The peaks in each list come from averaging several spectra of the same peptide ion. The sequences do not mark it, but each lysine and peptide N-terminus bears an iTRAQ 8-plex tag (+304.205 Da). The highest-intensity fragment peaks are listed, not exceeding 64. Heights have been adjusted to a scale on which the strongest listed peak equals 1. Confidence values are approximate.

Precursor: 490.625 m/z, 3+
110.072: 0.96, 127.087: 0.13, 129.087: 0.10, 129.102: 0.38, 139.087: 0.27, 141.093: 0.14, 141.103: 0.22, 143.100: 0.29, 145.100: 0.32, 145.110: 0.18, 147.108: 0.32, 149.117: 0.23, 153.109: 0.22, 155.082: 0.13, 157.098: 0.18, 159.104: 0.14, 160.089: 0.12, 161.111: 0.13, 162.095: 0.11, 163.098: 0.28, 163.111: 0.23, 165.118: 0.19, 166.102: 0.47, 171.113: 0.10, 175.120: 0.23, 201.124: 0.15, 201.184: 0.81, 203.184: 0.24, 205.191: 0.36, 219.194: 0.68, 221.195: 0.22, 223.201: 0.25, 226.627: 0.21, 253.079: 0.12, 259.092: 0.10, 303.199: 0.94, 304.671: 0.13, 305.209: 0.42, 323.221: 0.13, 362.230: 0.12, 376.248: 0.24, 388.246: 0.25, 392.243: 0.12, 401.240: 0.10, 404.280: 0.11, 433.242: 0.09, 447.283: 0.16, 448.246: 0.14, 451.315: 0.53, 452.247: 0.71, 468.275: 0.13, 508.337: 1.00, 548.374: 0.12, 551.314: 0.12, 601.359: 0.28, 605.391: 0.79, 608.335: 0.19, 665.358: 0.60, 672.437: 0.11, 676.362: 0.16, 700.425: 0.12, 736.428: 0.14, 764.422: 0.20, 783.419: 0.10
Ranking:
  M[Oxidation]VGGVTPGK | 99%
Mods: oxidation on M1
Molecular formula: C50[13C]14H112N16[15N]2O18S
Theoretical neutral mass: 1468.8533 Da
Bond coverage: 8 of 8
Protein: Succinate--CoA ligase [ADP-forming] subunit alpha (sucD, P0AGE9)
Protein's organism: Escherichia coli
Stretches of unproven order: none
Annotation:
110.072: 0.96 n/a, 127.087: 0.13 n/a, 129.087: 0.10 n/a, 129.102: 0.38 n/a, 139.087: 0.27 n/a, 141.093: 0.14 n/a, 141.103: 0.22 n/a, 143.100: 0.29 n/a, 145.100: 0.32 n/a, 145.110: 0.18 n/a, 147.108: 0.32 n/a, 149.117: 0.23 n/a, 153.109: 0.22 n/a, 155.082: 0.13 n/a, 157.098: 0.18 n/a, 159.104: 0.14 n/a, 160.089: 0.12 n/a, 161.111: 0.13 n/a, 162.095: 0.11 n/a, 163.098: 0.28 n/a, 163.111: 0.23 n/a, 165.118: 0.19 n/a, 166.102: 0.47 n/a, 171.113: 0.10 n/a, 175.120: 0.23 n/a, 201.124: 0.15 n/a, 201.184: 0.81 n/a, 203.184: 0.24 n/a, 205.191: 0.36 n/a, 219.194: 0.68 n/a, 221.195: 0.22 n/a, 223.201: 0.25 n/a, 226.627: 0.21 n/a, 253.079: 0.12 n/a, 259.092: 0.10 n/a, 303.199: 0.94 y3++, 304.671: 0.13 n/a, 305.209: 0.42 tag ion, 323.221: 0.13 n/a, 362.230: 0.12 n/a, 376.248: 0.24 n/a, 388.246: 0.25 n/a, 392.243: 0.12 n/a, 401.240: 0.10 n/a, 404.280: 0.11 n/a, 433.242: 0.09 n/a, 447.283: 0.16 n/a, 448.246: 0.14 n/a, 451.315: 0.53 y1+, 452.247: 0.71 b1+, 468.275: 0.13 n/a, 508.337: 1.00 y2+, 548.374: 0.12 n/a, 551.314: 0.12 b2+, 601.359: 0.28 b4-CH4SO+, 605.391: 0.79 y3+, 608.335: 0.19 b3+, 665.358: 0.60 b4+, 672.437: 0.11 n/a, 676.362: 0.16 n/a, 700.425: 0.12 b5-CH4SO+, 736.428: 0.14 a5+, 764.422: 0.20 b5+, 783.419: 0.10 n/a

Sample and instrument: Organism: Escherichia coli. Fragmentation = HCD.